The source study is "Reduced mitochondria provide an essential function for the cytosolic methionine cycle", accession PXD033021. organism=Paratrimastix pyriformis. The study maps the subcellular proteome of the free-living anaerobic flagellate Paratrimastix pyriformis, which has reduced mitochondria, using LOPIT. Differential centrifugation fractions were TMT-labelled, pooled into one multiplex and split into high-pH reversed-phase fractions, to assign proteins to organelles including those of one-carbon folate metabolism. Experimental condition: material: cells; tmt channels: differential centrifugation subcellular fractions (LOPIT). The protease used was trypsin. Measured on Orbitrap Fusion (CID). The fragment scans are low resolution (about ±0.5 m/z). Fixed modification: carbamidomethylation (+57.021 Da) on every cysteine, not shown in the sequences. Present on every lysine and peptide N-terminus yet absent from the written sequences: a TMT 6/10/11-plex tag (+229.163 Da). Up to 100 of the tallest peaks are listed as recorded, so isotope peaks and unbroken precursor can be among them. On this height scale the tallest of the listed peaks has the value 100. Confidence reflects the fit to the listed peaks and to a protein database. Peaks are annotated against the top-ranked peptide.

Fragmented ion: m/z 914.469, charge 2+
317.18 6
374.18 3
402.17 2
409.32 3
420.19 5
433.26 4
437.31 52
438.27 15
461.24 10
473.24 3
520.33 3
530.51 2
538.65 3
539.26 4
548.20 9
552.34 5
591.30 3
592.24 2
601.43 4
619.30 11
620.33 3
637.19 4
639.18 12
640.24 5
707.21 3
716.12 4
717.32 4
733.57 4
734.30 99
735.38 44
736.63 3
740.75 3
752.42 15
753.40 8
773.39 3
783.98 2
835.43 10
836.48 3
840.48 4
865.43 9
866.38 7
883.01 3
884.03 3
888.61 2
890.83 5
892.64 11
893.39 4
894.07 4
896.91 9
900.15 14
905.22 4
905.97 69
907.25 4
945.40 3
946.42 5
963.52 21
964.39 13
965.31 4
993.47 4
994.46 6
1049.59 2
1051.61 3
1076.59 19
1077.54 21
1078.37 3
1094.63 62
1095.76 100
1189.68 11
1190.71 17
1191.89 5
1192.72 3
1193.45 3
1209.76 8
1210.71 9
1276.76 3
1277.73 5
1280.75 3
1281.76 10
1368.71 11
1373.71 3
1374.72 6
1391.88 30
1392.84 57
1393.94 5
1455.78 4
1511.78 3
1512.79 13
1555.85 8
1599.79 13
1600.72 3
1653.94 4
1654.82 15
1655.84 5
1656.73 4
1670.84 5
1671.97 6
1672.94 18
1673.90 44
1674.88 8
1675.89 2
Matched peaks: 734.30 -> b(6); 1094.63 -> y(9); 437.31 -> y(3); 735.38 -> b(6) isotope; 1391.88 -> b(12); 1077.54 -> y(9)-NH3; 963.52 -> b(8); 1076.59 -> b(9); 438.27 -> y(3) isotope; 752.42 -> y(6); 964.39 -> b(8) isotope; 619.30 -> b(5); 1189.68 -> b(10); 835.43 -> b(7); 461.24 -> b(3); 548.20 -> b(4) or y(9)++; 865.43 -> y(7); 753.40 -> y(6) isotope; 1209.76 -> y(10); 317.18 -> b(1); 1374.72 -> b(12)-NH3; 420.19 -> y(3)-NH3; 552.34 -> y(4); 946.42 -> b(8)-NH3; 601.43 -> b(5)-H2O; 1653.94 -> b(14); 1276.76 -> b(11); 520.33 -> a(4); 1280.75 -> y(11); 1078.37 -> y(9)-NH3 isotope; 1511.78 -> y(14); 591.30 -> a(5); 836.48 -> b(7) isotope; 945.40 -> b(8)-H2O; 1373.71 -> b(12)-H2O; 374.18 -> b(2); 620.33 -> b(5) isotope
Rank 1: SGSSADTQILSDYVR (0.99)
Modified residues: only the fixed ones | Intensity explained: 47% | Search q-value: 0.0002 | From protein: proteasome endopeptidase complex (PAPYR_6527, A0ABQ8UHD8) | Taxon: Paratrimastix pyriformis